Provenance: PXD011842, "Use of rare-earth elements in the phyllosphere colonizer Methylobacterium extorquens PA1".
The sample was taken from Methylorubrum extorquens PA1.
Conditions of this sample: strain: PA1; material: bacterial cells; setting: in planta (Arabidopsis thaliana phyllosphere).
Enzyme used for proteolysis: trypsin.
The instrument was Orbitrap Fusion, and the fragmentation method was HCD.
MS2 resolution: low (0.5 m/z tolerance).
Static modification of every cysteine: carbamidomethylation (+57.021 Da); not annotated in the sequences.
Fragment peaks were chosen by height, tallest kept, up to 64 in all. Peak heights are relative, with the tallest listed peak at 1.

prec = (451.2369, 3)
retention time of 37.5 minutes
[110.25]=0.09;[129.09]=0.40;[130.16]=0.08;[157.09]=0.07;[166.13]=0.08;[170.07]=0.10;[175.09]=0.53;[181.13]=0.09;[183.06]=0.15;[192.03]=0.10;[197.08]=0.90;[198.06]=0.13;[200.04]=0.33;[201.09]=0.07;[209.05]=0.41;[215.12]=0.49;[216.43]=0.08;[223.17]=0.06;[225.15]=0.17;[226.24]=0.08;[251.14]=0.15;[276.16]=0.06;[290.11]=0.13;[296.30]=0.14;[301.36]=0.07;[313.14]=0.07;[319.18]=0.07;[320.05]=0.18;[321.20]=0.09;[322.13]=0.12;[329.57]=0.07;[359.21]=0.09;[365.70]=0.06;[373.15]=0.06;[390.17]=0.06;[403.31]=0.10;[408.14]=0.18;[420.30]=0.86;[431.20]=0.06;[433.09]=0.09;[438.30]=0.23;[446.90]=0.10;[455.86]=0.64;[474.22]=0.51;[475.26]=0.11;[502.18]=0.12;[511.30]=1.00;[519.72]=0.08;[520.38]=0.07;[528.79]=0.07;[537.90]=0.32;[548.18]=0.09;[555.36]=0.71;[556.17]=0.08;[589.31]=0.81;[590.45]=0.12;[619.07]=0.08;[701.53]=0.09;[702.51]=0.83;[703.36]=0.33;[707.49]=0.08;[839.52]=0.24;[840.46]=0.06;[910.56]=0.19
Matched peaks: 110.25 = immonium H, 157.09 = y1-H2O, 175.09 = y1, 215.12 = a2, 225.15 = b2-H2O, 290.11 = y2, 296.30 = b3-H2O, 403.31 = y3, 420.30 = y7²⁺, 446.90 = y8-H2O²⁺, 455.86 = y8²⁺, 474.22 = y4, 519.72 = y9²⁺, 555.36 = y10²⁺, 589.31 = y5, 590.45 = y5 M+1, 702.51 = y6, 703.36 = y6 M+1, 839.52 = y7, 840.46 = y7 M+1, 910.56 = y8
Peptide call: EIAQAHLDAIDR (99%)
Mods: none
Molecular formula: C57H94N18O20
Precursor mass error: -0.2 ppm
Explained intensity: 51%
Protein's organism: Methylorubrum extorquens
Observed mass: 1350.689 Da
Residues the ladder does not order: E1-I2